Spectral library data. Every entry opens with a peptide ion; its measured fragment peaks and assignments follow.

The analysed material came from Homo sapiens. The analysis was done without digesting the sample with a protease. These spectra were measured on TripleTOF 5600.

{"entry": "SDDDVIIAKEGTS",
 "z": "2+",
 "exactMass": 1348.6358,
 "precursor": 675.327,
 "ms2": [[129.10, 0.44], [200.14, 0.36], [203.06, 0.44], [203.10, 0.36], [300.14, 0.24], [300.15, 0.32], [300.15, 0.44], [300.16, 0.53], [300.16, 0.40], [318.10, 0.24, "b3"], [433.11, 0.50], [433.11, 0.58], [433.12, 0.50, "b4"], [433.13, 0.58], [504.19, 0.33, "a5"], [514.19, 0.30], [521.24, 0.41], [521.26, 0.37, "y5"], [521.28, 0.26], [532.19, 0.79, "b5"], [532.20, 0.37], [532.21, 0.45], [592.28, 1.00], [592.30, 0.53, "y6"], [592.31, 0.61], [592.31, 0.42], [592.32, 0.39], [600.26, 0.29], [645.27, 0.31], [645.27, 0.28, "b6"], [687.37, 0.26, "y7-H2O"], [695.33, 0.36], [705.36, 0.36], [705.37, 0.88], [705.38, 0.96, "y7"], [705.39, 0.84], [705.41, 0.24], [716.33, 0.24], [716.35, 0.42], [818.42, 0.32], [818.44, 0.29], [818.44, 0.33], [818.45, 0.54], [818.46, 0.67, "y8"], [818.47, 1.00], [818.49, 0.71], [818.49, 0.29], [902.38, 0.30], [902.40, 0.72], [902.41, 0.52], [902.42, 0.26], [902.43, 0.41], [973.40, 0.39], [973.48, 0.44], [1007.39, 0.53], [1030.46, 0.37], [1041.54, 0.36], [1050.50, 0.31], [1117.51, 0.27], [1289.59, 0.24], [1399.64, 0.30], [1592.72, 0.58], [1723.75, 0.44], [1723.79, 0.79]]}
Conf.: confident, 99%